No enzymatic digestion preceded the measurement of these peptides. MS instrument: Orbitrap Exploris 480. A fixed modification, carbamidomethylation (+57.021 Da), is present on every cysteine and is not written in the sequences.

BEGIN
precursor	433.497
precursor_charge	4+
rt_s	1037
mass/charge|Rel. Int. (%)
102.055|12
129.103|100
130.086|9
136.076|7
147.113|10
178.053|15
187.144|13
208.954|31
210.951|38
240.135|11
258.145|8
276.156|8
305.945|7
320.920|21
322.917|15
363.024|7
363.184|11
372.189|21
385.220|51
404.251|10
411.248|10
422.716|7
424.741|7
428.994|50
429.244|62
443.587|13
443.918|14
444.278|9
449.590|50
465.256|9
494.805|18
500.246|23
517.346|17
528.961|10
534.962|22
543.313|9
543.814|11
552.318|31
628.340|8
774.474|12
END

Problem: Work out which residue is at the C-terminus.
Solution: Lysine (K).

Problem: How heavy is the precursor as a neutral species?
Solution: 1729.959 Da, obtained as 4 × (m/z − 1.00728).

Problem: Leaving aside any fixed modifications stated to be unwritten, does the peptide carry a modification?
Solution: No, there is none to report.

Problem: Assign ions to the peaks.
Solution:
y_1 +K: 147.113
y_2 +E: 276.156
y_3 +K: 404.251
y_6 +EKL: 774.474
y_7^2+ +I: 444.278
y_8^2+ +T: 494.805
y_9^2+ +D: 552.318
y_10^3+ +K: 411.248
y_11^3+ +D: 449.590
b_3 +LRD: 385.220
b_4 +D: 500.246
b_5 +K: 628.340
b_6^2+ +D: 372.189
b_7^2+ +T: 422.716
b_13^3+: 528.961
y_1-18: 129.103
y_1-17: 130.086
y_2-18: 258.145
y_9-18^2+: 543.313
y_9-17^2+: 543.814
b_6-18^2+: 363.184
precursor-18^4+: 428.994
precursor-17^4+: 429.244
imm. E: 102.055

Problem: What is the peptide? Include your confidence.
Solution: LRDDKDTIEKLKEK
Probability correct: 99%

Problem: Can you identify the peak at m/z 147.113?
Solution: The peak at m/z 147.113 belongs to y_1, i.e. the last residue (K), charge 1+.

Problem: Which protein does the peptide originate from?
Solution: Ras-related C3 botulinum toxin substrate 1 (RAC1, P63000), residues 119 to 132; it is shared, with other genes numbering 1.

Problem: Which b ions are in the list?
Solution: b3, b4, b5, b6, b7 and b13.